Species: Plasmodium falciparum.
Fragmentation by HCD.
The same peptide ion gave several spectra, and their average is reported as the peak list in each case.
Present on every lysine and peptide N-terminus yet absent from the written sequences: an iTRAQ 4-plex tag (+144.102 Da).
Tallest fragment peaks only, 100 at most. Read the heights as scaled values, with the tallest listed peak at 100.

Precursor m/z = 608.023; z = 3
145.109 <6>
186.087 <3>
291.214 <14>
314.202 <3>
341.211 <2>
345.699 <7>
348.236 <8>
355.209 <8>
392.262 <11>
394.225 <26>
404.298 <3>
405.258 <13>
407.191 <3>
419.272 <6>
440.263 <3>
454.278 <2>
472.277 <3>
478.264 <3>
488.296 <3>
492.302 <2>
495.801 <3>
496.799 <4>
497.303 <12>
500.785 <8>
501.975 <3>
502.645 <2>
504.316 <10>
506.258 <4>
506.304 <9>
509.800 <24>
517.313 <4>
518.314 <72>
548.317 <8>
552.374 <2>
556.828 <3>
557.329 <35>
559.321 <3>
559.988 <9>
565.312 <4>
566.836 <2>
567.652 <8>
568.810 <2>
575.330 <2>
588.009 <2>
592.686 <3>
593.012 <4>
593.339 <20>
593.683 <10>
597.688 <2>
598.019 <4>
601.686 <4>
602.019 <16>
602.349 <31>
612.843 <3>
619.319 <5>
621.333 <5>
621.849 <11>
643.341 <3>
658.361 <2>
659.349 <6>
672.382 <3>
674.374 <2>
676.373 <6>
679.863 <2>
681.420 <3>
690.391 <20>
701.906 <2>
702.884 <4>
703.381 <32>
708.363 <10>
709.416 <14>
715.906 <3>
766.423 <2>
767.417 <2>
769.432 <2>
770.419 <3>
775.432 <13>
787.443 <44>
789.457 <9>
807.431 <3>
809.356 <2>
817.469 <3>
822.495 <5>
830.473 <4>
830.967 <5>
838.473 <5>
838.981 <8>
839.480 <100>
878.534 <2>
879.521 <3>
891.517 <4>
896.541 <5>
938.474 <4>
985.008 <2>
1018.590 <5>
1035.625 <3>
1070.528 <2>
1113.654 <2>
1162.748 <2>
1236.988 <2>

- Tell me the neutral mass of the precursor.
  (m/z − 1.00728) × 3 = 1821.047 Da.

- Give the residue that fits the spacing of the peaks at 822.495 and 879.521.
  Subtraction gives 57.026, which matches the residue mass of glycine (G) (57.021).

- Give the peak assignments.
  y_1 +K 291.214 | y_2 +T 392.262 | y_3 +N 506.304 | y_4 +S 593.339 | y_5 +P 690.391 | y_5++ 345.699 | y_6 +P 787.443 | y_6++ 394.225 | y_7++ +R 472.277 | y_8++ +G 500.785 | y_9 +L 1113.654 | y_9++ 557.329 | y_10++ +E 621.849 | y_11++ +Y 703.381 | b_3 +KYE 709.416 | b_3++ 355.209 | b_4 +L 822.495 | b_5 +G 879.521 | b_5++ 440.263 | b_6 +R 1035.625 | b_6++ 518.314 | b_7++ +P 566.836 | b_10++ +PSN 715.906 | b_11++ +T 766.423 | y_3-H2O 488.296 | y_4-H2O 575.330 | y_5-H2O 672.382 | y_6-H2O 769.432 | y_6-NH3 770.419 | y_9-H2O++ 548.317 | y_10-H2O++ 612.843 | b_6-NH3 1018.590 | b_6-NH3++ 509.800 | a_2 552.374 | a_3 681.420 | parent-H2O+++ 602.019 | parent-NH3+++ 602.349 | whole tag 145.109

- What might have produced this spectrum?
  1. KYELGRPPSNTK 0.99

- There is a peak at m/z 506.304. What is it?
  At m/z 506.304 the ion is y_3, which denotes the last 3 residues (NTK), charge 1+.